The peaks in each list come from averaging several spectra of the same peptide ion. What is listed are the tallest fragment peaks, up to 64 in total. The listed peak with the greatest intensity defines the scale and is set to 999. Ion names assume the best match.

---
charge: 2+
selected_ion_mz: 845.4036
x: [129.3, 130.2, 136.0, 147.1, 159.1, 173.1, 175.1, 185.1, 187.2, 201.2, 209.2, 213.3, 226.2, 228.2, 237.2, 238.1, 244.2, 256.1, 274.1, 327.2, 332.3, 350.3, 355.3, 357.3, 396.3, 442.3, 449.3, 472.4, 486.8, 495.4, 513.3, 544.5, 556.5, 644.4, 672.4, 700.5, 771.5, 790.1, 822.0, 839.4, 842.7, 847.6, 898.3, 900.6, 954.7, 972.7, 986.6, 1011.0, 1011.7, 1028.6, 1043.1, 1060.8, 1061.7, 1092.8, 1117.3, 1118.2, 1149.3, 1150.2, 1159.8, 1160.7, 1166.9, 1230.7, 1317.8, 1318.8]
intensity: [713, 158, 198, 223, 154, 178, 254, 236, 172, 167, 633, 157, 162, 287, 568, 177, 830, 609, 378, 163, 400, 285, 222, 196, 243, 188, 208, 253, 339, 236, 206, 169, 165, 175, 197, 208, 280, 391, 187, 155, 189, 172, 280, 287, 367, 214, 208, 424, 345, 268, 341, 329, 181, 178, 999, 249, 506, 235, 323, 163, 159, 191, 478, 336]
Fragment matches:
147.1,y1
173.1,b2
226.2,y2-H2O
244.2,y2
256.1,b3-H2O
274.1,b3
355.3,b4-H2O
357.3,y3
442.3,b5-H2O
472.4,y4
513.3,b6-H2O
644.4,b7-H2O
700.5,y6
771.5,y7
900.6,y8
1028.6,y9
1159.8,y10
1160.7,y10 13C
1230.7,y11
1317.8,y12
1318.8,y12 13C
Putative IDs: {"DGTVSAMQEALDDIPK": "99%"}
Calculated mass: 1688.7927 Da
Explained intensity: 33%
Bond coverage: 13 of 15

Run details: Source species: Zea mays. Fragmentation | HCD. Fragment tolerance: 0.5 m/z.